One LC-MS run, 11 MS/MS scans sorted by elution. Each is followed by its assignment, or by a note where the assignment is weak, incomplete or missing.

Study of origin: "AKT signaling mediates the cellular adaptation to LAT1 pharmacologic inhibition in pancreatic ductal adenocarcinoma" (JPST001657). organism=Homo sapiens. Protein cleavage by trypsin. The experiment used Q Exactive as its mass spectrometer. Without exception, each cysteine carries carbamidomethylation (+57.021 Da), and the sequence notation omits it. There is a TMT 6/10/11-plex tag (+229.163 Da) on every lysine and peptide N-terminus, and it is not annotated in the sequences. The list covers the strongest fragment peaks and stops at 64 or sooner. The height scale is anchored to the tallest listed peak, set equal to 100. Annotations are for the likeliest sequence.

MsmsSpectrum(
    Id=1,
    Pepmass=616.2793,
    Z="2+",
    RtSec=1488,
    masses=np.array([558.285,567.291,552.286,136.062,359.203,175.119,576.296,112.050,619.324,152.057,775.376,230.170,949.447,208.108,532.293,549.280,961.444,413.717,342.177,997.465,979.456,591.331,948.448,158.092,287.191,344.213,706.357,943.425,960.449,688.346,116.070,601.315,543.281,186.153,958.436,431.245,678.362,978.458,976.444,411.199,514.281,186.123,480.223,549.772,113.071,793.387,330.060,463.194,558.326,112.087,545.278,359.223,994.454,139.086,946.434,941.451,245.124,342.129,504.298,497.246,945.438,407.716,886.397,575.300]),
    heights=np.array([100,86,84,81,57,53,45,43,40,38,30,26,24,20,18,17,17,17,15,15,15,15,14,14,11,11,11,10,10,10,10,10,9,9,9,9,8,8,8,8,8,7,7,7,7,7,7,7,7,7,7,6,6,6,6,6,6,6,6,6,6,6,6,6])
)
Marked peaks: {"567.291": "p-H3PO4^2", "359.203": "y3", "175.119": "y1", "619.324": "b5", "775.376": "b7-H3PO4", "230.170": "cleaved tag", "532.293": "b4", "342.177": "y3-NH3", "591.331": "a5", "158.092": "y1-NH3", "287.191": "b1", "344.213": "b2", "706.357": "b6", "688.346": "b6-H2O", "601.315": "b5-H2O", "431.245": "b3", "678.362": "a6", "514.281": "b4-H2O", "112.087": "imm R-NH3", "245.124": "y2-NH3", "504.298": "a4"}
Likeliest peptide: GGSTSSS[Phospho]PSR - 95%
Mods: phosphorylation on S7; Elemental formula: C42[13C]4H80N14[15N]O22P; Monoisotopic mass: 1230.5445 Da; Observed mass: 1230.544 Da

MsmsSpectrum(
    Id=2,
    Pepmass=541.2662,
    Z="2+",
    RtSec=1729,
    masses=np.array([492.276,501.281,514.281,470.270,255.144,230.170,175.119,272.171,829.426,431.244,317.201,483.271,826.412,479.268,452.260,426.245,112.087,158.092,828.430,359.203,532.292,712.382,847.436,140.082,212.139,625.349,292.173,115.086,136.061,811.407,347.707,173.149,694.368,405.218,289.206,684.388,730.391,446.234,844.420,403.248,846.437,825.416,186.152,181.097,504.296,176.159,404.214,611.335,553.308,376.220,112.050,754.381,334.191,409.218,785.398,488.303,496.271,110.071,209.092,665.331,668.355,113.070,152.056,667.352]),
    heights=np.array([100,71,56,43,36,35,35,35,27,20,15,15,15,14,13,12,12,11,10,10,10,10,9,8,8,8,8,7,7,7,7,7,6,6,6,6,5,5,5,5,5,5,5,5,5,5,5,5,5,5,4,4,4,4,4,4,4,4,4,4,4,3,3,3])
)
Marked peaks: {"492.276": "p-H3PO4^2", "514.281": "b3-H3PO4", "470.270": "y4", "255.144": "y2-NH3", "230.170": "cleaved tag", "175.119": "y1", "272.171": "y2", "431.244": "b2", "317.201": "b1", "452.260": "y4-H2O", "112.087": "imm R-NH3", "158.092": "y1-NH3", "712.382": "b5-H3PO4", "289.206": "a1", "403.248": "a2", "611.335": "b4-H3PO4", "553.308": "y5-H3PO4", "667.352": "y6-H3PO4"}
Likeliest peptide: SNT[Phospho]PTPR - 90% / SNTPT[Phospho]PR - 10%
Localization is not certain.
Mods: phosphorylation on T3; Elemental formula: C39[13C]4H74N12[15N]O17P; Monoisotopic mass: 1080.5168 Da; Observed mass: 1080.518 Da

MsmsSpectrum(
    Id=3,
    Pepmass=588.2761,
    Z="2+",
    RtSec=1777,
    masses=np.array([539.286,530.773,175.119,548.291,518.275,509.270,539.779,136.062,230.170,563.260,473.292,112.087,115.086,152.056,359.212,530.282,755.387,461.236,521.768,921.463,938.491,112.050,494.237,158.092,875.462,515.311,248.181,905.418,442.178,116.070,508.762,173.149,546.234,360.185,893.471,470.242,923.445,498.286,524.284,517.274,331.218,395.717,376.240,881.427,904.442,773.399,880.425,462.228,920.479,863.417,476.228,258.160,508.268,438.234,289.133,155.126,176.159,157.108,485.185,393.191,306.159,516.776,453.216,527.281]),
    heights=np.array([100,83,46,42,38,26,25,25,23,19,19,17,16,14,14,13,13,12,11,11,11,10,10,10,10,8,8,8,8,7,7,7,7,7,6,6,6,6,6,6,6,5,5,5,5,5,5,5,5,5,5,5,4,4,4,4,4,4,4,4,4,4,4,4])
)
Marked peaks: {"539.286": "p-H3PO4^2", "175.119": "y1", "230.170": "cleaved tag", "563.260": "y5-H3PO4", "112.087": "imm R-NH3", "359.212": "b1", "494.237": "y4", "158.092": "y1-NH3", "515.311": "b2", "360.185": "y6-H3PO4^2", "498.286": "b2-NH3", "331.218": "a1", "476.228": "y4-H2O", "289.133": "y2-NH3", "157.108": "y1-H2O", "393.191": "y3", "306.159": "y2"}
Likeliest peptide: ERS[Phospho]TSMR - 70% / ERST[Phospho]SMR - 25%
Localization is not certain.
Observed mass: 1174.538 Da

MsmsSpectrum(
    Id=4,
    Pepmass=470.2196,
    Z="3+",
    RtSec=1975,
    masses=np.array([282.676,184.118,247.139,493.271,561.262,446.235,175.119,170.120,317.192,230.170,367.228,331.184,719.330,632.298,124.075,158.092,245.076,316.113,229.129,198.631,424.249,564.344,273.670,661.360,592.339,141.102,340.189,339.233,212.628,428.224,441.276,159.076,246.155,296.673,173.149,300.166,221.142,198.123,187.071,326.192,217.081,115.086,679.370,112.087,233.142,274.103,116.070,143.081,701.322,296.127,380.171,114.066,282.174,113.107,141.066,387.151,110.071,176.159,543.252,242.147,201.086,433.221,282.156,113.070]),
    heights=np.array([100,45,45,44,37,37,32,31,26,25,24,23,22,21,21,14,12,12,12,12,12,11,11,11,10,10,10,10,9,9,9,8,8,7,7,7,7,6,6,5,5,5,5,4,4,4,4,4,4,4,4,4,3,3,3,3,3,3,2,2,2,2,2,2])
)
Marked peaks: {"184.118": "b1^2", "247.139": "b3-H3PO4^2", "493.271": "b3-H3PO4", "561.262": "y5", "446.235": "y4", "175.119": "y1", "317.192": "y3", "230.170": "cleaved tag", "367.228": "b1", "719.330": "y7", "632.298": "y6", "158.092": "y1-NH3", "245.076": "internal DE", "316.113": "internal ADE", "229.129": "y2-NH3", "424.249": "b2", "592.339": "b4-H3PO4", "340.189": "b5-H3PO4^2", "339.233": "a1", "212.628": "b2^2", "428.224": "y4-H2O", "159.076": "internal SA", "246.155": "y2", "296.673": "b4-H3PO4^2", "300.166": "y3-NH3", "187.071": "internal AD", "217.081": "internal DE-CO", "115.086": "internal AA-CO", "679.370": "b5-H3PO4", "112.087": "imm R-NH3", "274.103": "internal SAD", "143.081": "internal AA", "701.322": "y7-H2O", "296.127": "b3^2", "380.171": "b5-H2O^2", "141.066": "internal SA-H2O", "387.151": "internal ADEA", "110.071": "imm H", "543.252": "y5-H2O", "201.086": "internal EA", "433.221": "b7-H3PO4^2"}
Likeliest peptide: HGS[Phospho]VSADEAAR - 99%
Mods: phosphorylation on S3; Elemental formula: C51[13C]4H91N17[15N]O23P; Monoisotopic mass: 1407.6347 Da; Observed mass: 1407.637 Da

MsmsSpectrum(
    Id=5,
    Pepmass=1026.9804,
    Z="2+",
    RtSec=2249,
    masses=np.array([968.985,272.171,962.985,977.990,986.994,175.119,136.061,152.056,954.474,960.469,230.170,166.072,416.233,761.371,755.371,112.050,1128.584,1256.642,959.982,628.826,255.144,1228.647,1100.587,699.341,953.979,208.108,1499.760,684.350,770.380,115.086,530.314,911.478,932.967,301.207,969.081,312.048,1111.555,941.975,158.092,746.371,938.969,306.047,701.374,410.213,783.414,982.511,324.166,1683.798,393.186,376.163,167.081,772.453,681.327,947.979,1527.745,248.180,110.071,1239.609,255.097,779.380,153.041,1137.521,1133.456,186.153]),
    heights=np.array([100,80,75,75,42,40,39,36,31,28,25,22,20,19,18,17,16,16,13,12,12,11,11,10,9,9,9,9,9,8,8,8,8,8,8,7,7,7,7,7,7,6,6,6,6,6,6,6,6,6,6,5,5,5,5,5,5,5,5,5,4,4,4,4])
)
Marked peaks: {"272.171": "y2", "977.990": "p-H3PO4^2", "175.119": "y1", "230.170": "cleaved tag", "416.233": "b2", "755.371": "b12-H2O^2", "1128.584": "b8", "1256.642": "b9", "628.826": "b9^2", "255.144": "y2-NH3", "1228.647": "a9", "1100.587": "a8", "699.341": "y7-H3PO4", "1499.760": "a12", "684.350": "b4-NH3", "770.380": "y14-H3PO4^2", "911.478": "b6-NH3", "301.207": "b1", "1111.555": "b8-NH3", "158.092": "y1-NH3", "701.374": "b4", "783.414": "b5-NH3", "982.511": "b7-NH3", "1683.798": "b14-H3PO4", "1527.745": "b12", "1239.609": "b9-NH3"}
Likeliest peptide: ADREVQAEQPSSSS[Phospho]PR - 80% / ADREVQAEQPSS[Phospho]SSPR - 10% / ADREVQAEQPSSS[Phospho]SPR - 5%
Localization is not certain.
Observed mass: 2051.946 Da

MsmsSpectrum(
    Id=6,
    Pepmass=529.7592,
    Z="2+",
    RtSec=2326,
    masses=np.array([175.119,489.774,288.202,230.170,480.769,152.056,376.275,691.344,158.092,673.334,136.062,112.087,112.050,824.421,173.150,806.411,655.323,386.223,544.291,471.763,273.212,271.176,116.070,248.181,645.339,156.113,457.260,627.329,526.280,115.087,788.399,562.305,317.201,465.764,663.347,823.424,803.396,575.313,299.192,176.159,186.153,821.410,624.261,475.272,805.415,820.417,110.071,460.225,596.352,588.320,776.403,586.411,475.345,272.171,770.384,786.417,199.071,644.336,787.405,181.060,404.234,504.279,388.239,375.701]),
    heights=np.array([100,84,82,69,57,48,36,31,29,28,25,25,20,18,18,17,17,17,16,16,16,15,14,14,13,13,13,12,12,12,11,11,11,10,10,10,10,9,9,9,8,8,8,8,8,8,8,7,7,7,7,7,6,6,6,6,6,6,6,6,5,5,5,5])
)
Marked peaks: {"175.119": "y1", "288.202": "y2", "230.170": "cleaved tag", "480.769": "p-H3PO4^2", "158.092": "y1-NH3", "673.334": "b5-H3PO4", "112.087": "imm R-NH3", "386.223": "b2-H3PO4", "544.291": "b4-H3PO4", "271.176": "y2-NH3", "457.260": "b3-H3PO4", "317.201": "b1", "575.313": "y5", "624.261": "b4-H2O", "786.417": "b6-H3PO4", "644.336": "y6-H3PO4", "504.279": "y4"}
Likeliest peptide: SS[Phospho]ASELR - 90% / SSAS[Phospho]ELR - 5%
Localization is not certain.
Mods: phosphorylation on S2; Elemental formula: C37[13C]4H73N11[15N]O18P; Monoisotopic mass: 1057.5008 Da; Observed mass: 1057.504 Da

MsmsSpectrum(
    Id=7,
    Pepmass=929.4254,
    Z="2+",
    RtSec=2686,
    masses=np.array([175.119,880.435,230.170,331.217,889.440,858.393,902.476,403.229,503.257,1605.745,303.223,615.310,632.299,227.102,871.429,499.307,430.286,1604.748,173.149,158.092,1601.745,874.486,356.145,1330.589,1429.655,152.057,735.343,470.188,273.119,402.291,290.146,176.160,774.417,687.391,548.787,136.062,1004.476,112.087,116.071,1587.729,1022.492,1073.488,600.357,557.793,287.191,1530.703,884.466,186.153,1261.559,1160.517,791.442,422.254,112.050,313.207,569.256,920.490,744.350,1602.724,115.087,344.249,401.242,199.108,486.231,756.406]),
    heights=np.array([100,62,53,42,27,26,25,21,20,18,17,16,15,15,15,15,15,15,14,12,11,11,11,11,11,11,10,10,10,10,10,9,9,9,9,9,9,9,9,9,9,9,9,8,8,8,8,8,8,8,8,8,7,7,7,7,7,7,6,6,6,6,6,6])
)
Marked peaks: {"175.119": "y1", "880.435": "p-H3PO4^2", "230.170": "cleaved tag", "331.217": "b1", "858.393": "y7", "902.476": "b7-H3PO4", "503.257": "y4", "303.223": "a1", "632.299": "y5", "227.102": "internal PE", "499.307": "b3-H3PO4", "430.286": "b2", "158.092": "y1-NH3", "356.145": "internal PEE", "1330.589": "y12-H3PO4", "1429.655": "y13-H3PO4", "470.188": "internal PEEN", "273.119": "y2-NH3", "402.291": "a2", "290.146": "y2", "774.417": "b6-H3PO4", "687.391": "b5-H3PO4", "112.087": "imm R-NH3", "1073.488": "y9", "600.357": "b4-H3PO4", "1261.559": "y11", "1160.517": "y10", "569.256": "internal PEENV", "199.108": "internal PE-CO", "486.231": "y4-NH3"}
Likeliest peptide: TVS[Phospho]TSSQPEENVDR - 98%
Mods: phosphorylation on S3; Elemental formula: C69[13C]4H122N20[15N]O33P; Monoisotopic mass: 1856.8356 Da; Observed mass: 1856.836 Da

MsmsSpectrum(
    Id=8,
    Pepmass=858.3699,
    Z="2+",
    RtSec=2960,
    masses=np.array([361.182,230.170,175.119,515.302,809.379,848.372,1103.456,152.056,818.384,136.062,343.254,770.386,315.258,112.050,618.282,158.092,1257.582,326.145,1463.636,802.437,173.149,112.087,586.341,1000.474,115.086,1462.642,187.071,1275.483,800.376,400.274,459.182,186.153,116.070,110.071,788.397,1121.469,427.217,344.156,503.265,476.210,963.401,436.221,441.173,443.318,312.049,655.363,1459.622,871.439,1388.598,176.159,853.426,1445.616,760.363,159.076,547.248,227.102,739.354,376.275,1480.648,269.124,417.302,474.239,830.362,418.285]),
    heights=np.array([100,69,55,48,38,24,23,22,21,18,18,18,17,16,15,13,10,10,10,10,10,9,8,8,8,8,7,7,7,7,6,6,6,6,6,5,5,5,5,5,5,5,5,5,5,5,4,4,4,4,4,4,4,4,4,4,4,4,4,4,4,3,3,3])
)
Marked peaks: {"361.182": "y3", "230.170": "cleaved tag", "175.119": "y1", "515.302": "b3", "809.379": "p-H3PO4^2", "848.372": "y8", "1103.456": "y11-H3PO4", "343.254": "b1", "770.386": "b6-H3PO4", "315.258": "a1", "618.282": "y6", "158.092": "y1-NH3", "1257.582": "b11-H3PO4", "112.087": "imm R-NH3", "586.341": "b4", "1000.474": "b8-H3PO4", "187.071": "internal DA", "400.274": "b2", "459.182": "y4-NH3", "344.156": "y3-NH3", "476.210": "y4", "963.401": "y9", "655.363": "b5-H3PO4", "871.439": "b7-H3PO4", "159.076": "internal DA-CO", "547.248": "y5", "830.362": "y8-H2O"}
Likeliest peptide: LGDAS[Phospho]DTEAADGER - 99%
Mods: phosphorylation on S5; Elemental formula: C62[13C]4H108N18[15N]O32P; Monoisotopic mass: 1714.7250 Da; Observed mass: 1714.725 Da

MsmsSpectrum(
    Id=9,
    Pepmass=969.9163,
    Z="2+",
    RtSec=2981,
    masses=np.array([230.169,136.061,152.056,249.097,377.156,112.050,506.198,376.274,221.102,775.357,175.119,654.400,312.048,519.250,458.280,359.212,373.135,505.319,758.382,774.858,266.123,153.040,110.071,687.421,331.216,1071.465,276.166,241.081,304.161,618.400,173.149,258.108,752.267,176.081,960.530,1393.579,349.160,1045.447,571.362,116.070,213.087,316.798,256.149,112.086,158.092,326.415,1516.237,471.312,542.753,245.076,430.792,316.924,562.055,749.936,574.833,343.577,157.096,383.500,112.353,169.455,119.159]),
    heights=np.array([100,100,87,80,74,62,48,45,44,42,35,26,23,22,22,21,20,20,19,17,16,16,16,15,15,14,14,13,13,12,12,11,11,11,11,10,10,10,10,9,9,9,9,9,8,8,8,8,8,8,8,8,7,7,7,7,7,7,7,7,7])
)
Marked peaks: {"230.169": "cleaved tag", "175.119": "y1", "654.400": "b4-H3PO4", "519.250": "y4", "458.280": "b2", "359.212": "b1", "331.216": "a1", "276.166": "y2", "571.362": "b3", "112.086": "imm R-NH3", "158.092": "y1-NH3"}
Likeliest peptide: EVLT[Phospho]PTS[Phospho]TSDNETR - 25% / EVLT[Phospho]PTSTS[Phospho]DNETR - 25% / EVLT[Phospho]PT[Phospho]STSDNETR - 20% / EVLT[Phospho]PTST[Phospho]SDNETR - 15%
Localization is not certain.
Observed mass: 1937.818 Da

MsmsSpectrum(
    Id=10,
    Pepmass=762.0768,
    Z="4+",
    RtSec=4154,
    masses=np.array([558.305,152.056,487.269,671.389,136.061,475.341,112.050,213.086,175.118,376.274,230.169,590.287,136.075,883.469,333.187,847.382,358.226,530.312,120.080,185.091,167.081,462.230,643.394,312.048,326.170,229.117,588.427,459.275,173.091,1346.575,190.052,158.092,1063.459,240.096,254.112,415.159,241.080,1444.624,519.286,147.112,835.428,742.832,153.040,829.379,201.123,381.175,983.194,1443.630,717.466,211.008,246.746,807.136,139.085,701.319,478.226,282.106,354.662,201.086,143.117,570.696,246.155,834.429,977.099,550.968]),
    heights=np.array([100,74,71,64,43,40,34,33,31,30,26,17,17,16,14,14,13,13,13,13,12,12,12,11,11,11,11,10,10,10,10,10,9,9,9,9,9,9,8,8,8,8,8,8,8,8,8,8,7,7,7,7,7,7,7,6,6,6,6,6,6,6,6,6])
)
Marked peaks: {"558.305": "b3", "487.269": "b2", "671.389": "b4", "213.086": "internal PD", "175.118": "y1", "230.169": "cleaved tag", "590.287": "y5", "883.469": "b6", "333.187": "y3", "847.382": "y7", "358.226": "b1", "530.312": "a3", "185.091": "internal PD-CO", "462.230": "y4", "643.394": "a4", "326.170": "internal IPD", "229.117": "internal DL", "459.275": "a2", "173.091": "internal EA-CO", "1346.575": "y12-H3PO4", "158.092": "y1-NH3", "1063.459": "y9", "1444.624": "y13-H3PO4+i", "829.379": "y7-H2O", "201.123": "internal DL-CO", "1443.630": "y13-H3PO4", "701.319": "y6-NH3", "201.086": "internal EA", "246.155": "y2"}
Likeliest peptide: QEAIPDLEDS[Phospho]PPVS[Phospho]DSEEQQESAR - 95%
Mods: phosphorylation on S10 and phosphorylation on S14; Elemental formula: C116[13C]4H192N31[15N]O56P2; Monoisotopic mass: 3044.2740 Da; Observed mass: 3044.278 Da

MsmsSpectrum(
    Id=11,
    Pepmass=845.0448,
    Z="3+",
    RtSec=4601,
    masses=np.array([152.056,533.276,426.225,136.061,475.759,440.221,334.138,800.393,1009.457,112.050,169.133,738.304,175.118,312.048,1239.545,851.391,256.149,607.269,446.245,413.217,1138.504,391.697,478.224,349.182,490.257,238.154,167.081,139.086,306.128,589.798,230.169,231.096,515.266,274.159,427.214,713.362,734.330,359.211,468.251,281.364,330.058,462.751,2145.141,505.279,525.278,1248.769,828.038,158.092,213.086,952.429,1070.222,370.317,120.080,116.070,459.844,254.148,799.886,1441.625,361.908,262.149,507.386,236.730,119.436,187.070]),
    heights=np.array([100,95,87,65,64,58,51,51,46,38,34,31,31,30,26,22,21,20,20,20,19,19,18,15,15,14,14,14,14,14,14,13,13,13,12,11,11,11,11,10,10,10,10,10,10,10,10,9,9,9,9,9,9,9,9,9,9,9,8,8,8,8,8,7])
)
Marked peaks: {"533.276": "b3", "800.393": "b6-H3PO4", "1009.457": "y9", "738.304": "y6", "175.118": "y1", "1239.545": "y11", "851.391": "y7", "607.269": "y5", "446.245": "b2", "1138.504": "y10", "478.224": "y4", "349.182": "y3", "230.169": "cleaved tag", "515.266": "b3-H2O", "713.362": "b5-H2O", "359.211": "b1", "505.279": "a3", "158.092": "y1-NH3", "952.429": "y8", "262.149": "y2"}
Likeliest peptide: ESSPTS[Phospho]PVAETEGTIMEESSR - 70% / ESSPT[Phospho]SPVAETEGTIMEESSR - 25%
Localization is not certain.
Observed mass: 2532.113 Da